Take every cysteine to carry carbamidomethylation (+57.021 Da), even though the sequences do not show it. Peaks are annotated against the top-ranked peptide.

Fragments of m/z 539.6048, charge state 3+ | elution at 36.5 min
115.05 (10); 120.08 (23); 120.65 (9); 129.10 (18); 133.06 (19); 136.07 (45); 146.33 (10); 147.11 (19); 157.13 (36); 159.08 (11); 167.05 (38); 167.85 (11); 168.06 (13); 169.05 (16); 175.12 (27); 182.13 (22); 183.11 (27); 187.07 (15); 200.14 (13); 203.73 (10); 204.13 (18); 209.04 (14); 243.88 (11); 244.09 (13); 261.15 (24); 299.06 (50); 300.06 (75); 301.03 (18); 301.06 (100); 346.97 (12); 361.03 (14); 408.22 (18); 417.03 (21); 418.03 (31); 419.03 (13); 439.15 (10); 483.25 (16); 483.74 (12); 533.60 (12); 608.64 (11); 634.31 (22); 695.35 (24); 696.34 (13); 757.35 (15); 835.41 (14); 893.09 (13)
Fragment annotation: 120.08: imm F, 129.10: y1-H2O+, 147.11: y1+, 200.14: a2+, 204.13: y2+, 261.15: y3+, 408.22: y4+, 483.25: b9-H2O++, 533.60: prec-H2O+++, 634.31: y6+
Proposed peptide: QVGEALRNDPEFGGK, 90%
Molecular formula: C69H109N21O24; Precursor mass error: -1.8 ppm; Intensity explained: 19%; Bonds covered: 5 of 14; Protein match: Putative Small-conductance mechanosensitive ion channel (NITMOv2_3885, A0A0K2GI23); Residues: 212-226; Taxon: Nitrospira moscoviensis; Precursor neutral mass: 1615.793 Da; Order taken from the database: Q1-D9, P10-E11

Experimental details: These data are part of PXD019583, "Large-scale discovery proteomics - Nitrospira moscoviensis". Species: Nitrospira moscoviensis. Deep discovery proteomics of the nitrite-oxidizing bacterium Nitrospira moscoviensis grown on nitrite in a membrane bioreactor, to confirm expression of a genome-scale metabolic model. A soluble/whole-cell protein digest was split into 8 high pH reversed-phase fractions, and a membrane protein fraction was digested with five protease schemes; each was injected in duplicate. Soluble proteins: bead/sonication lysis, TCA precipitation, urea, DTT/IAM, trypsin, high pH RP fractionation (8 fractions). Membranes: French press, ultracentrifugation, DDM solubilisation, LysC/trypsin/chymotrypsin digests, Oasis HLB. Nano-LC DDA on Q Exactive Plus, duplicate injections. Conditions of this sample: run type: fraction series; strain: M-1; genome: NZ_CP011801.1; material: cells; medium: NOB mineral salts medium with nitrite; setting: membrane bioreactor, steady state; extract: soluble protein fraction, high pH reversed-phase fractionated; fraction: high pH fraction 8. Peptides were generated by digestion with trypsin.